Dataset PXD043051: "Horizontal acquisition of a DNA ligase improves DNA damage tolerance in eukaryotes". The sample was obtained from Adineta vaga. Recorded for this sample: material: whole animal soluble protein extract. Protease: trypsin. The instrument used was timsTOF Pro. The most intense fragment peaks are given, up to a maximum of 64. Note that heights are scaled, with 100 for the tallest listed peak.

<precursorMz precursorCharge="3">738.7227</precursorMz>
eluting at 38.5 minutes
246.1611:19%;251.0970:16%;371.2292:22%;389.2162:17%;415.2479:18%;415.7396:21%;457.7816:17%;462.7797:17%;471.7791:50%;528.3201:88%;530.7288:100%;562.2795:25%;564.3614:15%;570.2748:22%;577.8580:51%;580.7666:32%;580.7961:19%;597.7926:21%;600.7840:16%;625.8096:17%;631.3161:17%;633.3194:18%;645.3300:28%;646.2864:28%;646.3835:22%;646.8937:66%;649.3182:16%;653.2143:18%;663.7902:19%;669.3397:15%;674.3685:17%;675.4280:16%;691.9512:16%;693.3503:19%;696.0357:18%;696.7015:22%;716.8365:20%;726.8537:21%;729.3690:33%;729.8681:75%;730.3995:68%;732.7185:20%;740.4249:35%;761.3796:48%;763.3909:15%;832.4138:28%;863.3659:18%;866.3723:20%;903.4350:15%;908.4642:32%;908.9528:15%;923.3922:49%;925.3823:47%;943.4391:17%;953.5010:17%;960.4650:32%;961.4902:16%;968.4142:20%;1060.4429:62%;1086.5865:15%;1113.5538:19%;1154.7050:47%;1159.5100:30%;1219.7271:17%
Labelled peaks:
462.78,b8-H2O 2+
471.78,b8 2+
528.32,b9 2+
530.73,y9 2+
577.86,b10 2+
646.38,b11 2+
693.35,y12 2+
730.40,b6
732.72,p-H2O 3+
866.37,y7
908.46,y16 2+
923.39,y8
1060.44,y9
1154.71,b10
1159.51,y10
First choice: ELRPPHVILVHGESTEMNR
Confidence in the match: 0.90
Modified residues: none
Calculated monoisotopic mass: 2213.1375 Da
Error: +3.9 ppm
Cleavages seen: 8 of 18
Observed mass: 2213.146 Da